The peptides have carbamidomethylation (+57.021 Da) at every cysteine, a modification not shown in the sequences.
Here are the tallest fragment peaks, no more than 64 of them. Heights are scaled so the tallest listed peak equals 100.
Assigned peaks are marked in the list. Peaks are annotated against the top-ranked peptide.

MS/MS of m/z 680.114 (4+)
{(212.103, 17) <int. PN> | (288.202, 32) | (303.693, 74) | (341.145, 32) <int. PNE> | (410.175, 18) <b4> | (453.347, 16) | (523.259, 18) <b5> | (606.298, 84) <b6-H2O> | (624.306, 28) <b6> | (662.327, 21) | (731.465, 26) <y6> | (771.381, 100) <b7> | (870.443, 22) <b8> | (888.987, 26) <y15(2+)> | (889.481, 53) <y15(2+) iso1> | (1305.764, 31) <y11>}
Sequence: HGQSITFVAPNEMGYLQIIEKLTK
Reliability: good, 90%
PTMs: none | Formula: C123H197N31O36S | Calculated mass: 2716.4258 Da | Intensity explained: 76% | Protein: DEAD-box ATP-dependent RNA helicase CshA (cshA, A0AAX1K0W5) | Species: Streptococcus mutans | Measured neutral mass: 2716.427 Da

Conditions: Sample species: Streptococcus mutans serotype C. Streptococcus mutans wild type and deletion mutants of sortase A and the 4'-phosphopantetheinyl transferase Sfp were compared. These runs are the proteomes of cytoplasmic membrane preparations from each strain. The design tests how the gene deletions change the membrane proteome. Experimental condition: material: cytoplasmic membrane; medium: Terleckyj defined medium; genotype: srtA deletion. The digesting enzyme was trypsin. Note that the instrument was Q Exactive HF.